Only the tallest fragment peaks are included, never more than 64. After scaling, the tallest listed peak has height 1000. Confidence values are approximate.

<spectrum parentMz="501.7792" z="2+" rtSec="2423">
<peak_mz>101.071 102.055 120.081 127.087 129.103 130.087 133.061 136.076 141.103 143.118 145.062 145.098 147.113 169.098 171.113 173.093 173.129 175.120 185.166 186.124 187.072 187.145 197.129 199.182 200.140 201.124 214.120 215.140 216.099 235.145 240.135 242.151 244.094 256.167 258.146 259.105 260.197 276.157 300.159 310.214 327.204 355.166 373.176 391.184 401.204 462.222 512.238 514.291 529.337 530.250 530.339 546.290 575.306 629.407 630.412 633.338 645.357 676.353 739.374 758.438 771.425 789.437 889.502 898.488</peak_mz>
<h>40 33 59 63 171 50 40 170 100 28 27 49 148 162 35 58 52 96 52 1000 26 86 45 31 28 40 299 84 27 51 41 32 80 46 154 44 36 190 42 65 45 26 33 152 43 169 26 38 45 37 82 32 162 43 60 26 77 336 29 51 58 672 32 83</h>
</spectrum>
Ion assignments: E immonium at 102.055; y1-H2O at 129.103; y1-NH3 at 130.087; y1 at 147.113; a2 at 186.124; int AD at 187.072; int LT-CO at 187.145; int LT-H2O at 197.129; b2 at 214.120; int LT at 215.140; y2-H2O at 258.146; y2 at 276.157; int LAD at 300.159; b3 at 327.204; y3-H2O at 373.176; y3 at 391.184; int TLAD at 401.204; y4 at 462.222; y5 at 575.306; y6 at 676.353; y7-H2O at 771.425; y7 at 789.437
Best hit: NVLTLADEK (almost certain, 99%)
Modified residues: none
Chemical formula: C43H75N11O16
Monoisotopic mass: 1001.5393 Da
Precursor mass error: +4.5 ppm
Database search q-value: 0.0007

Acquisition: The digest was prepared with trypsin. Measured on Orbitrap Fusion Lumos.